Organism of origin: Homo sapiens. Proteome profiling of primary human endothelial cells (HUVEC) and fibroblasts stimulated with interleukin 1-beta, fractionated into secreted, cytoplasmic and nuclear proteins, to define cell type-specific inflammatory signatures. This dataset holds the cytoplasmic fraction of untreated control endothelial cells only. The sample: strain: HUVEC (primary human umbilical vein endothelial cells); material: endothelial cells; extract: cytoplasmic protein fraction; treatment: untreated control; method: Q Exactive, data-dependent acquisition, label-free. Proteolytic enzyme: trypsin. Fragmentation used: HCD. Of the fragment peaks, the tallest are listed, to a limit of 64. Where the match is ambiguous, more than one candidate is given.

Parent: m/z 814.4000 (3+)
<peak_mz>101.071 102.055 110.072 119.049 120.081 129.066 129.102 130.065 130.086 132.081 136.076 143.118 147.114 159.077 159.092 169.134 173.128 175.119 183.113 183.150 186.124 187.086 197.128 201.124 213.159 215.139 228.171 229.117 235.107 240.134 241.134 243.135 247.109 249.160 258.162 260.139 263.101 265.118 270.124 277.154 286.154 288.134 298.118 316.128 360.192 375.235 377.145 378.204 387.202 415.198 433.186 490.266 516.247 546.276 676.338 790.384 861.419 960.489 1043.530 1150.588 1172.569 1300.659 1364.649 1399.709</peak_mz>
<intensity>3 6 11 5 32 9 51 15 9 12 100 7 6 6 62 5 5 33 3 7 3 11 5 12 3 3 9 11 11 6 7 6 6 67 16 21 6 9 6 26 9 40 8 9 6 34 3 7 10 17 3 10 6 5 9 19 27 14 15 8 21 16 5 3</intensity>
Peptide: LYTWVEWVKEM[+15.9949]VANWDSLR, 90%
Modifications: oxidation on M11 | Molecular formula: C114H165N27O31S | Theoretical neutral mass: 2440.1886 Da | Precursor mass error: -4.2 ppm | Protein's organism: Homo sapiens | Residues whose order the peaks leave open: L1-Y2, W4-V8, K9-M11, S17-L18
Assignments:
- imm(E), 102.055
- imm(Y), 136.076
- imm(W), 159.092
- internal SL-CO, 173.128
- y1, 175.119
- internal SL-H2O, 183.113
- internal SL, 201.124
- internal VK, 228.171
- internal VE, 229.117
- internal M[+15.9949]V, 247.109
- a2, 249.160
- internal WV-CO, 258.162
- internal TW-CO, 260.139
- internal YT, 265.118
- internal TW-H2O, 270.124
- b2, 277.154
- internal WV, 286.154
- internal TW, 288.134
- internal EW-H2O, 298.118
- internal EW, 316.128
- b3-H2O, 360.192
- y3, 375.235
- b3, 378.204
- internal TWV, 387.202
- internal WVE, 415.198
- y4, 490.266
- internal TWVE, 516.247
- b4-H2O, 546.276
- y5, 676.338
- y6, 790.384
- y7, 861.419
- y8, 960.489
- y9-CH4SO, 1043.530
- y10-CH4SO, 1172.569
- y11-CH4SO, 1300.659
- y11, 1364.649